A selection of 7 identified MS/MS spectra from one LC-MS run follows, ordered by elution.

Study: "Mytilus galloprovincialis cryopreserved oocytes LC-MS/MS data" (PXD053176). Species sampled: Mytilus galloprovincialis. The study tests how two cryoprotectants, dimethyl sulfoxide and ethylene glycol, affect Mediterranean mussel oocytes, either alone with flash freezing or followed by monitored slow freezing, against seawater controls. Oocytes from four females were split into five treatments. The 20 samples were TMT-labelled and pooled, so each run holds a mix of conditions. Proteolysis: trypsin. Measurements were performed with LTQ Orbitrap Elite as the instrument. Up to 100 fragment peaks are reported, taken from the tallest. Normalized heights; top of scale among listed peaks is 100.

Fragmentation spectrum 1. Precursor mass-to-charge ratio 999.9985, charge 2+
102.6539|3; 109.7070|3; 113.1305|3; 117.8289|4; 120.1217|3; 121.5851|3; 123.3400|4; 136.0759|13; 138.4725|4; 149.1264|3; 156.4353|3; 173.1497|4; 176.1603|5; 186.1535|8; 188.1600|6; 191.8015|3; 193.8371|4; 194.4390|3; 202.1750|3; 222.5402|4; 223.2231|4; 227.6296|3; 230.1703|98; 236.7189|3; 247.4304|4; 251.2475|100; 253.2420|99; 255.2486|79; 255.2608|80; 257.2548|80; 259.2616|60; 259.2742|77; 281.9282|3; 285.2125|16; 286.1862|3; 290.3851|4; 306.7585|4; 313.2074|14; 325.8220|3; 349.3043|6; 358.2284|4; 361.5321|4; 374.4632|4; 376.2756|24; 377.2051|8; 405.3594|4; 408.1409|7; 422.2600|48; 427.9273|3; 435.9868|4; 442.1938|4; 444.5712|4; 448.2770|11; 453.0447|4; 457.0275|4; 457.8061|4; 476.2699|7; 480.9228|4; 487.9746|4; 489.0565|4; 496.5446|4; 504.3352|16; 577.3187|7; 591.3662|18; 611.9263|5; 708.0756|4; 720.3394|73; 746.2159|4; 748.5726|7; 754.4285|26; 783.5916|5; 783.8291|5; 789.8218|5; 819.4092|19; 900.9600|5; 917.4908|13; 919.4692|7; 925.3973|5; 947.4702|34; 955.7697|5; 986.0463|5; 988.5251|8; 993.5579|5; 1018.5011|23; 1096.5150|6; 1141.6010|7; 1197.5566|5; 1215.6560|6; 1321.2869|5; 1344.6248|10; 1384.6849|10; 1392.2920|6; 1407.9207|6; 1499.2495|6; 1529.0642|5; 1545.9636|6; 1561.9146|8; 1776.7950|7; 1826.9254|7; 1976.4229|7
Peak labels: [(376.2756, "y1"), (504.3352, "y2"), (591.3662, "y3"), (754.4285, "y4"), (917.4908, "y5"), (988.5251, "y6"), (1215.6560, "y8"), (377.2051, "b1"), (476.2699, "b2-CH4SO"), (720.3394, "b4-CH4SO"), (819.4092, "b5-CH4SO"), (947.4702, "b6-CH4SO"), (1018.5011, "b7-CH4SO"), (1344.6248, "b9-CH4SO"), (136.0759, "immonium Y"), (230.1703, "whole tag")]
Leading candidate: [TMT6plex]-M[Oxidation]YEDVQAYYSQK[TMT6plex] - 0.90
Mods: a TMT 6/10/11-plex tag on the N-terminus, oxidation on M1 and a TMT 6/10/11-plex tag on K12
Elemental formula: C84[13C]8H137N17[15N]2O28S
Calculated mass: 1997.9810 Da

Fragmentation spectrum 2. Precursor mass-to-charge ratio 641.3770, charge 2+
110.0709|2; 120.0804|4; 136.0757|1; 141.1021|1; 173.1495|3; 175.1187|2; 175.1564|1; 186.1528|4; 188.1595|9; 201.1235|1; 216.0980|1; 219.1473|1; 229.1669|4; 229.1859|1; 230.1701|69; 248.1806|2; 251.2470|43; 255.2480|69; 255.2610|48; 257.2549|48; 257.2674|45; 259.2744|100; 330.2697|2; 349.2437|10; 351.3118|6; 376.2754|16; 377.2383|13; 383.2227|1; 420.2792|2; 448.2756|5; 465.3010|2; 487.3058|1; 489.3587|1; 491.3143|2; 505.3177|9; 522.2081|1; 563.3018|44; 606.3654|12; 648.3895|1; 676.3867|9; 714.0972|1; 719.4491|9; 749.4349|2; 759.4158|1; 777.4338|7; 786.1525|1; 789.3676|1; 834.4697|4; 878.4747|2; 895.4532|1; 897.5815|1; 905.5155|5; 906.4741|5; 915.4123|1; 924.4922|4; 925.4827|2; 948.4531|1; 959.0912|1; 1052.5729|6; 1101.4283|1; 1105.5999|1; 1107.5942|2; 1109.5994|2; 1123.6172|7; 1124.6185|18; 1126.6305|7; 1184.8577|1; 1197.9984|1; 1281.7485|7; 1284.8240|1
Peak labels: [(376.2754, "y1"), (505.3177, "y2"), (606.3654, "y3"), (719.4491, "y4"), (834.4697, "y5"), (905.5155, "y6"), (377.2383, "b1"), (448.2756, "b2"), (563.3018, "b3"), (676.3867, "b4"), (777.4338, "b5"), (906.4741, "b6"), (487.3058, "y2-H2O"), (759.4158, "b5-H2O"), (349.2437, "a1"), (420.2792, "a2"), (648.3895, "a4"), (749.4349, "a5"), (1281.7485, "prec"), (120.0804, "immonium F"), (230.1701, "whole tag")]
Leading candidate: [TMT6plex]-FADLTEK[TMT6plex] - 0.99
Mods: a TMT 6/10/11-plex tag on the N-terminus and a TMT 6/10/11-plex tag on K7
Elemental formula: C53[13C]8H98N10[15N]2O17
Calculated mass: 1280.7382 Da

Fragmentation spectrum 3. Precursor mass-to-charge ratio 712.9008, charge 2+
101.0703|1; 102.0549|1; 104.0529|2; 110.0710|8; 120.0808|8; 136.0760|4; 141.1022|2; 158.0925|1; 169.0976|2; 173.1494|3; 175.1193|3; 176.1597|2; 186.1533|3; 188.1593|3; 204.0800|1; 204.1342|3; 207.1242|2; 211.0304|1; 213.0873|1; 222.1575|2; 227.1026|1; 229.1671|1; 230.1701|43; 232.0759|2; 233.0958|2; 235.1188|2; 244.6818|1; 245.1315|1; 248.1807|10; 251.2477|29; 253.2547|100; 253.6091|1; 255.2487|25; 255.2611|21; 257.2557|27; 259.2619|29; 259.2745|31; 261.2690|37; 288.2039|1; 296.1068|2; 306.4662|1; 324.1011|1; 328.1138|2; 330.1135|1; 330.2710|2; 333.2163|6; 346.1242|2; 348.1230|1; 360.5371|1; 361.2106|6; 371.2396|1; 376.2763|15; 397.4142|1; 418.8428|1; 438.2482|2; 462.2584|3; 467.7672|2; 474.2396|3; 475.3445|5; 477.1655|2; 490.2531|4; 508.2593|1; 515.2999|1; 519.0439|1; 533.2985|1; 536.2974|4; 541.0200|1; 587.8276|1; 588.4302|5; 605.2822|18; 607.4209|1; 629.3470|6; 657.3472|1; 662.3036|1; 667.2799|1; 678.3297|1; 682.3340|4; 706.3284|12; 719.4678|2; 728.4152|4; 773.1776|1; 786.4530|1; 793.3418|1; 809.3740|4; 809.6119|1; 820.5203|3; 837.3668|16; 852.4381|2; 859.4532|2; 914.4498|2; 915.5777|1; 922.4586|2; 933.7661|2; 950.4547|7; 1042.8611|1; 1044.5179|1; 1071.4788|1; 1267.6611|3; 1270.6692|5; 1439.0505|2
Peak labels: [(376.2763, "y1"), (475.3445, "y2"), (588.4302, "y3"), (719.4678, "y4"), (820.5203, "y5"), (361.2106, "b1"), (490.2531, "b2"), (605.2822, "b3"), (706.3284, "b4"), (837.3668, "b5"), (950.4547, "b6"), (333.2163, "a1"), (462.2584, "a2"), (678.3297, "a4"), (809.3740, "a5"), (922.4586, "a6"), (102.0549, "immonium E"), (104.0529, "immonium M"), (230.1701, "whole tag")]
Leading candidate: [TMT6plex]-MEDTMLVK[TMT6plex] - 0.99
Mods: a TMT 6/10/11-plex tag on the N-terminus and a TMT 6/10/11-plex tag on K8
Elemental formula: C56[13C]8H111N11[15N]2O18S2
Calculated mass: 1423.7821 Da
Source protein: T-complex protein 1 subunit epsilon (MGAL_10B076912, A0A8B6BGH3)
Protein's organism: Mytilus galloprovincialis

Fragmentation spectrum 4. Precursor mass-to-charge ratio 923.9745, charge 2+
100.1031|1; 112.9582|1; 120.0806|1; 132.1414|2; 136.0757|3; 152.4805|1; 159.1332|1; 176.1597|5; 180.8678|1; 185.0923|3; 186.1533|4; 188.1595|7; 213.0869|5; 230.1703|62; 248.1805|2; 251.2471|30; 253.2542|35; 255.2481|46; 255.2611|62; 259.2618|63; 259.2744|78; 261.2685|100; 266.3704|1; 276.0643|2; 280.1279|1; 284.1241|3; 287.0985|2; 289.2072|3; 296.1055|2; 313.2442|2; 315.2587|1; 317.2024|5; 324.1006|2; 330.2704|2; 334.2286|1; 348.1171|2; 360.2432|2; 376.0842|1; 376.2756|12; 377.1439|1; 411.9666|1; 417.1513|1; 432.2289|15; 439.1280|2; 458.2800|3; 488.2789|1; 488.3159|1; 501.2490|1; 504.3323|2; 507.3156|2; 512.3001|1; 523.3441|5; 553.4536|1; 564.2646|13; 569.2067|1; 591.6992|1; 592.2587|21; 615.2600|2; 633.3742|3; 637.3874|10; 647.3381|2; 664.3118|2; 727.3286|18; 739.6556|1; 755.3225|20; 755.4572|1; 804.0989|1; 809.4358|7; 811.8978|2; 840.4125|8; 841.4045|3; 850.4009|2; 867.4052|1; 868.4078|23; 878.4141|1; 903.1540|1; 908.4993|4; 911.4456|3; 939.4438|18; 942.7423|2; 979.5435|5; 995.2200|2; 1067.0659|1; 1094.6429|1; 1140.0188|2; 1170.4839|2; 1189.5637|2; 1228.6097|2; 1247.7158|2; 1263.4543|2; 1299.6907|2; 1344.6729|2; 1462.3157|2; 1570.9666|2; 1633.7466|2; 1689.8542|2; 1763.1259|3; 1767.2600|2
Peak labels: [(376.2756, "y1"), (523.3441, "y2"), (637.3874, "y3"), (809.4358, "y5"), (908.4993, "y6"), (979.5435, "y7"), (317.2024, "b1"), (432.2289, "b2"), (592.2587, "b3"), (755.3225, "b4"), (868.4078, "b5"), (939.4438, "b6"), (850.4009, "b5-H2O"), (289.2072, "a1"), (564.2646, "a3"), (727.3286, "a4"), (840.4125, "a5"), (911.4456, "a6"), (287.0985, "internal GDN"), (377.1439, "internal DNF"), (439.1280, "internal DC[Carbamidomethyl]Y"), (120.0806, "immonium F"), (136.0757, "immonium Y"), (230.1703, "whole tag")]
Leading candidate: [TMT6plex]-SDC[Carbamidomethyl]YLAVGDNFK[TMT6plex] - 0.99
Mods: a TMT 6/10/11-plex tag on the N-terminus, carbamidomethylation on C3 and a TMT 6/10/11-plex tag on K12
Elemental formula: C76[13C]8H129N17[15N]2O25S
Calculated mass: 1845.9337 Da
Source protein: DnaJ homolog subfamily C member 3 (MGAL_10B059876, A0A8B6BPW4)
Protein's organism: Mytilus galloprovincialis

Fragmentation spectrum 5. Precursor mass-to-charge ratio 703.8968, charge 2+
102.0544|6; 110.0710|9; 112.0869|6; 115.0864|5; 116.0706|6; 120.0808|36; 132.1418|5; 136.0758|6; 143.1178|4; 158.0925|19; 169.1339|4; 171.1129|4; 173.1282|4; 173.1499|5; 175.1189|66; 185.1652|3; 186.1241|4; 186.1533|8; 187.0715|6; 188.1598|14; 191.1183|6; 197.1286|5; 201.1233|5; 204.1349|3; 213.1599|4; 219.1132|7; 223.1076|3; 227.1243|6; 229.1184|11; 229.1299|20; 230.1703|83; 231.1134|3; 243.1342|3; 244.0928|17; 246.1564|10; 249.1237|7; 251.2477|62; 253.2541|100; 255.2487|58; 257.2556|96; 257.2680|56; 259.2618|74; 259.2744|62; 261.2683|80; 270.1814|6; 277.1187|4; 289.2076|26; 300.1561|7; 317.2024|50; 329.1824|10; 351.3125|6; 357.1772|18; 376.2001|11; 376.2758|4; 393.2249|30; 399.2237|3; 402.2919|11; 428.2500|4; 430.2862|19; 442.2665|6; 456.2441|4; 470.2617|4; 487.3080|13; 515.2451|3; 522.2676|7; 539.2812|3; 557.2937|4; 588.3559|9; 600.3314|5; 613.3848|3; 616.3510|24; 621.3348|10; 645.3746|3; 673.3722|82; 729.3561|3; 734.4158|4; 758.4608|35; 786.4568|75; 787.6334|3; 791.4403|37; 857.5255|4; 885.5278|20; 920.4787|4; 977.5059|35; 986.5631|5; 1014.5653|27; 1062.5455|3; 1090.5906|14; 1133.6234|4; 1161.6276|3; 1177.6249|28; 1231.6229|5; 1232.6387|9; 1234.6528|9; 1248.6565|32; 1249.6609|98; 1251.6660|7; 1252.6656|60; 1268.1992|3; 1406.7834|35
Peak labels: [(175.1189, "y1"), (246.1564, "y2"), (393.2249, "y3"), (522.2676, "y4"), (621.3348, "y5"), (734.4158, "y6"), (791.4403, "y7"), (920.4787, "y8"), (977.5059, "y9"), (1090.5906, "y10"), (317.2024, "b1"), (430.2862, "b2"), (487.3080, "b3"), (616.3510, "b4"), (673.3722, "b5"), (786.4568, "b6"), (885.5278, "b7"), (1014.5653, "b8"), (1161.6276, "b9"), (158.0925, "y1-NH3"), (229.1299, "y2-NH3"), (376.2001, "y3-NH3"), (289.2076, "a1"), (402.2919, "a2"), (588.3559, "a4"), (645.3746, "a5"), (758.4608, "a6"), (857.5255, "a7"), (1406.7834, "prec"), (244.0928, "internal GEG"), (270.1814, "internal GLV"), (300.1561, "internal IGE"), (357.1772, "internal IGEG"), (399.2237, "internal EGLV"), (102.0544, "immonium E"), (112.0869, "immonium R-NH3"), (120.0808, "immonium F"), (230.1703, "whole tag")]
Leading candidate: [TMT6plex]-SIGEGLVEFAR - 0.99
Mods: a TMT 6/10/11-plex tag on the N-terminus
Elemental formula: C60[13C]4H104N15[15N]O19
Calculated mass: 1405.7768 Da
Source protein: Splicing factor, proline- and glutamine-rich (MGAL_10B093700, A0A8B6G424)
Protein's organism: Mytilus galloprovincialis

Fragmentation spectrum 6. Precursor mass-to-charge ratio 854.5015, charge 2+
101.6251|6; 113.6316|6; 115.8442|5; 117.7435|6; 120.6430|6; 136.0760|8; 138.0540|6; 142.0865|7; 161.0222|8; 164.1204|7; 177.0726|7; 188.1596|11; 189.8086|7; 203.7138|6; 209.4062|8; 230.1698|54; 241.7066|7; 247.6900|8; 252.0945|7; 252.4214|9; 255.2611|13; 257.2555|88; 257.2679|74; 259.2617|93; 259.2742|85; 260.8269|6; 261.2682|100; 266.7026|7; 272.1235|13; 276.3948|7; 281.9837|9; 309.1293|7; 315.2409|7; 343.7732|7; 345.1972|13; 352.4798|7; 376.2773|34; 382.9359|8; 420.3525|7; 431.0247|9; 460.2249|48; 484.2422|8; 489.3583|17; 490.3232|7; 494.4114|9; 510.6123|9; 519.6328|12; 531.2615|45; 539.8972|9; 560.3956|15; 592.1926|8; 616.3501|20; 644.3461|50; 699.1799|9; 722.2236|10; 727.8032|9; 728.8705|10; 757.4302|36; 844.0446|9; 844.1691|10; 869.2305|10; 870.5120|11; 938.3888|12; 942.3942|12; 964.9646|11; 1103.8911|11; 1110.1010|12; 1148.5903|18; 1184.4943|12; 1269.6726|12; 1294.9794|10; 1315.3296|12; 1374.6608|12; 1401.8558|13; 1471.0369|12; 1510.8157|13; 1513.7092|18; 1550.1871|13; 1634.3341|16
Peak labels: [(376.2773, "y1"), (489.3583, "y2"), (560.3956, "y3"), (345.1972, "b1"), (460.2249, "b2"), (531.2615, "b3"), (644.3461, "b4"), (757.4302, "b5"), (870.5120, "b6"), (616.3501, "a4"), (136.0760, "immonium Y"), (230.1698, "whole tag")]
Leading candidate: [TMT6plex]-DDALLLYDAIK[TMT6plex] - 0.99
Mods: a TMT 6/10/11-plex tag on the N-terminus and a TMT 6/10/11-plex tag on K11
Elemental formula: C73[13C]8H132N14[15N]2O23
Calculated mass: 1706.9860 Da

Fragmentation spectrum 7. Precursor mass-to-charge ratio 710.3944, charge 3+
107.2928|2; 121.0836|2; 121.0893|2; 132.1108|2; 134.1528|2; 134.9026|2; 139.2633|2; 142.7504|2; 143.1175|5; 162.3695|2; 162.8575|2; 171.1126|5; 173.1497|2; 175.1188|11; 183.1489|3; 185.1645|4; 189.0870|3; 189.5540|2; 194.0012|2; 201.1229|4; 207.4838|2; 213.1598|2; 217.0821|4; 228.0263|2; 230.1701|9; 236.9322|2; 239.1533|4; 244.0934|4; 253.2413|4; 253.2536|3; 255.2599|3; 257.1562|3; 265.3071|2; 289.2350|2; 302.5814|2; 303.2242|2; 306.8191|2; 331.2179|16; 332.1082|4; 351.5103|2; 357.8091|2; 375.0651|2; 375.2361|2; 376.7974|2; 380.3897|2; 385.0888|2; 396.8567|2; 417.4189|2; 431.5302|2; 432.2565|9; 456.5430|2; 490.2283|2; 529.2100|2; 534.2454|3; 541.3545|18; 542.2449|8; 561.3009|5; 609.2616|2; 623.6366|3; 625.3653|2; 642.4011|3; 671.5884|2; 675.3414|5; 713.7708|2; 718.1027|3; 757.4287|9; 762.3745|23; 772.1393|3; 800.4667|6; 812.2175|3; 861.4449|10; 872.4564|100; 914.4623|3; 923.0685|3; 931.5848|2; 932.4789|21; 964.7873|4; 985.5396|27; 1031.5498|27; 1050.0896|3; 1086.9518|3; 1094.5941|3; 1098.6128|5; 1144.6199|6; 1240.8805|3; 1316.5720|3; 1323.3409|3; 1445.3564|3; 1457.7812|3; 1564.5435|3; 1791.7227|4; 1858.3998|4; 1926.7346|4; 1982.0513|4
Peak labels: [(175.1188, "y1"), (375.2361, "y3"), (432.2565, "y4"), (561.3009, "y5"), (675.3414, "y6"), (762.3745, "y7"), (861.4449, "y8"), (932.4789, "y9"), (1031.5498, "y10"), (331.2179, "b1"), (541.3545, "b3"), (642.4011, "b4"), (757.4287, "b5"), (872.4564, "b6"), (985.5396, "b7"), (914.4623, "y9-H2O"), (303.2242, "a1"), (143.1175, "internal VA-CO"), (171.1126, "internal VA"), (185.1645, "internal IV-CO"), (189.0870, "internal TD-CO"), (201.1229, "internal SL"), (213.1598, "internal IV"), (217.0821, "internal TD"), (244.0934, "internal NE"), (332.1082, "internal TDD"), (542.2449, "internal PITDD"), (230.1701, "whole tag")]
Leading candidate: [TMT6plex]-TPITDDIIVAVSNEGSLR - 0.99
Mods: a TMT 6/10/11-plex tag on the N-terminus
Elemental formula: C89[13C]4H158N23[15N]O32
Calculated mass: 2128.1579 Da
Source protein: Vitellogenin domain-containing protein (MGAL_10B060088, A0A8B6F476)
Protein's organism: Mytilus galloprovincialis